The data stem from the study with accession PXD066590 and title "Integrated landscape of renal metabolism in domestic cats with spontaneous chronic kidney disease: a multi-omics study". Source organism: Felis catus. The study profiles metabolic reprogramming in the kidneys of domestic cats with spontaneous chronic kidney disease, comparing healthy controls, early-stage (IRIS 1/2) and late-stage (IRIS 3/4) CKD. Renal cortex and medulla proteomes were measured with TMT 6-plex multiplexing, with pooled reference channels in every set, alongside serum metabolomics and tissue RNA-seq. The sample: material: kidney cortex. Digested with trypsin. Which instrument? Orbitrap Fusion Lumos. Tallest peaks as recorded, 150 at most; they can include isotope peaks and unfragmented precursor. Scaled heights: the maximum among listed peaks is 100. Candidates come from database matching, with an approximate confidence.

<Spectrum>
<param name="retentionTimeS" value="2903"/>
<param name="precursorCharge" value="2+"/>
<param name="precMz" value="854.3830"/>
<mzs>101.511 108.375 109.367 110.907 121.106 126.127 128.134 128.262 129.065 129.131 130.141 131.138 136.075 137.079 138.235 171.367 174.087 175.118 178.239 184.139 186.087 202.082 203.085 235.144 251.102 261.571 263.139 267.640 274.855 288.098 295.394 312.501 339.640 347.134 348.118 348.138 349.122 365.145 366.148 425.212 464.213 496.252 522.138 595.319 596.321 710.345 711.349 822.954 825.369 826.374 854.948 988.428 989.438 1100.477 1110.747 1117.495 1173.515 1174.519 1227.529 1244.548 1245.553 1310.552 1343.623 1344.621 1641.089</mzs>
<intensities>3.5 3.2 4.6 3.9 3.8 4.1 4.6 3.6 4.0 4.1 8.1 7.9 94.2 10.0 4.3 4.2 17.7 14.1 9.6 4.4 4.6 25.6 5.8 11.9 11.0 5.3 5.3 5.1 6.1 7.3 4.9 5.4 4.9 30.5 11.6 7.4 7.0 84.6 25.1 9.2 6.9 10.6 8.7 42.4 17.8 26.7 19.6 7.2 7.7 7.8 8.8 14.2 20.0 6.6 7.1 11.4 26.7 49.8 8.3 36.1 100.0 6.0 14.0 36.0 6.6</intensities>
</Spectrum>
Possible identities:
1. NSYVAGQYDDVASYR, probability 0.99
Formula: C74H106N20O27 | Monoisotopic mass: 1706.7536 Da | Precursor mass error: -1.3 ppm | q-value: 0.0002 | From protein: Glucose-6-phosphate 1-dehydrogenase (G6PD, A0ABI7VT67) | Location: 145-159 | Organism: Felis catus | Measured neutral mass: 1706.751 Da | Residues the ladder does not order: N1-S2, G6-Q7, S13-Y14
Explained peaks:
* 126.127 = reporter
* 128.134 = reporter
* 129.065 = int. AG
* 129.131 = reporter
* 130.141 = reporter
* 131.138 = reporter
* 136.075 = immonium Y
* 137.079 = immonium Y isotope
* 174.087 = a2
* 175.118 = y1
* 186.087 = int. GQ
* 202.082 = b2
* 203.085 = b2 isotope
* 235.144 = int. YV-CO
* 251.102 = int. SY
* 263.139 = int. YV
* 347.134 = b3-H2O
* 348.118 = b3-NH3
* 348.138 = b3-H2O isotope
* 365.145 = b3
* 366.148 = b3 isotope
* 425.212 = y3
* 464.213 = b4
* 496.252 = y4
* 595.319 = y5
* 596.321 = y5 isotope
* 710.345 = y6
* 711.349 = y6 isotope
* 825.369 = y7
* 826.374 = y7 isotope
* 988.428 = y8
* 1173.515 = y10
* 1227.529 = y11-NH3
* 1244.548 = y11
* 1343.623 = y12